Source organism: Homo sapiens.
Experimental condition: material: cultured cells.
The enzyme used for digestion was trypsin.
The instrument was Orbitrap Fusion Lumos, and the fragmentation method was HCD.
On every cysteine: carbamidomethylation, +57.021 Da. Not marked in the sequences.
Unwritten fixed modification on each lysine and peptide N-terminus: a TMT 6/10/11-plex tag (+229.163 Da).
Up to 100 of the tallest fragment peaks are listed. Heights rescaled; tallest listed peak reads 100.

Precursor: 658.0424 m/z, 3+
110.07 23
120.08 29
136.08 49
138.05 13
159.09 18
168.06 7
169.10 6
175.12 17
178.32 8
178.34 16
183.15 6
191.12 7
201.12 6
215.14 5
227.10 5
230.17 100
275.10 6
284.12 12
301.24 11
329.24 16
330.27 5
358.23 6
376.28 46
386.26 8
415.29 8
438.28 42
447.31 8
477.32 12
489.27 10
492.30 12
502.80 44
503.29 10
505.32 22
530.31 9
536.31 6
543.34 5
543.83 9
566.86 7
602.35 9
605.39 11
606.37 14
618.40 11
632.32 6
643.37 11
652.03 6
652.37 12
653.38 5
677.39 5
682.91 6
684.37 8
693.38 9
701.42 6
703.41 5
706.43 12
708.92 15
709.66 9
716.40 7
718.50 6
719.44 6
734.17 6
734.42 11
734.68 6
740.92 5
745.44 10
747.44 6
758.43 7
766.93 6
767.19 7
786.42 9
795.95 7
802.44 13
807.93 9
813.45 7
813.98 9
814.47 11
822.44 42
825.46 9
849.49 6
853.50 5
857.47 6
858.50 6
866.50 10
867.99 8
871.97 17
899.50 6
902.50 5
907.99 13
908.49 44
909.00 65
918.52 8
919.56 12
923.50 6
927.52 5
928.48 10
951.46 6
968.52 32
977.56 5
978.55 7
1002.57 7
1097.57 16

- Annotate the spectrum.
  y1 +K at 376.28; y2 +T at 477.32; y3 +E at 606.37; y5++ +LR at 438.28; y6++ +E at 502.80; y9++ +TFD at 684.37; y10++ +L at 740.92; y11++ +Y at 822.44; b1 +V at 329.24; b2 +Y at 492.30; b4 +LT at 706.43; b5 +F at 853.50; b6 +D at 968.52; b7 +E at 1097.57; y4-NH3 at 745.44; y11-H2O++ at 813.45; a1 at 301.24; p-H2O+++ at 652.03; p-NH3+++ at 652.37; immonium F at 120.08; immonium Y at 136.08; cleaved tag at 230.17

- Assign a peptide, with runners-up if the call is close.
  VYLTFDELRETK, probability 0.99

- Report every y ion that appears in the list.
  y1, y2, y3, y5, y6, y9, y10 and y11.